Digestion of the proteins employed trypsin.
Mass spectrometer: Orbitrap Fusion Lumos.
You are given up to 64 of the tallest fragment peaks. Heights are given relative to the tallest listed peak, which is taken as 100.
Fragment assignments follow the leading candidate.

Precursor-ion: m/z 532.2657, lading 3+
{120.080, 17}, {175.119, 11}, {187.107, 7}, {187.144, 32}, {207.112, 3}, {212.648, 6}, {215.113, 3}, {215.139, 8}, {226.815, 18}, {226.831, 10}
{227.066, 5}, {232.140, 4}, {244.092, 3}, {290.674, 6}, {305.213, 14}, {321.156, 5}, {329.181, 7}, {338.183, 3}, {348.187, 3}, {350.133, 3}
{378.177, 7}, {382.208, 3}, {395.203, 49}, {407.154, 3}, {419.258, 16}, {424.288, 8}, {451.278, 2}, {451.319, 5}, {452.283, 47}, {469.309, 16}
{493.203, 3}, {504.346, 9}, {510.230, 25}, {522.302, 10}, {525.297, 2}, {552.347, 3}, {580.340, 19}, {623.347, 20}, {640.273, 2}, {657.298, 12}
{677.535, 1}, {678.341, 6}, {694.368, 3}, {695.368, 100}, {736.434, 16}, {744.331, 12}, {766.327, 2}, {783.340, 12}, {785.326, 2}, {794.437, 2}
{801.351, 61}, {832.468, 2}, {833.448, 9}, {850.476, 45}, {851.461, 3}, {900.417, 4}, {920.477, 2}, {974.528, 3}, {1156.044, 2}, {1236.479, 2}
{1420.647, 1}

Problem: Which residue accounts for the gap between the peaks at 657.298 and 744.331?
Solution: The interval measures 87.033 and matches serine (S), residue mass 87.032.

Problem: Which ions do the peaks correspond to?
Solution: [(175.119, "y(1)"), (232.140, "y(2)"), (395.203, "y(3)"), (510.230, "y(4)"), (657.298, "y(5)"), (744.331, "y(6)"), (801.351, "y(7)"), (900.417, "y(8)"), (452.283, "b(1)"), (580.340, "b(2)"), (695.368, "b(3)"), (794.437, "b(4)"), (851.461, "b(5)"), (215.113, "y(2)-NH3"), (378.177, "y(3)-NH3"), (493.203, "y(4)-NH3"), (640.273, "y(5)-NH3"), (783.340, "y(7)-H2O"), (678.341, "b(3)-NH3"), (833.448, "b(5)-H2O"), (920.477, "b(6)-H2O"), (424.288, "a(1)"), (552.347, "a(2)"), (244.092, "internal QD"), (350.133, "internal SFD"), (407.154, "internal GSFD"), (120.080, "imm(F)"), (305.213, "cleaved tag")]

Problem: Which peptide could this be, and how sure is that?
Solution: (+304.21)-FQDVGSFDYGR
Estimated confidence: very strong, 99%

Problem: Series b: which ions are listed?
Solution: b1, b2, b3, b4 and b5.

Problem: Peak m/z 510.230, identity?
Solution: The ion observed at m/z 510.230 is y(4). It represents the last 4 residues (DYGR), charge 1+.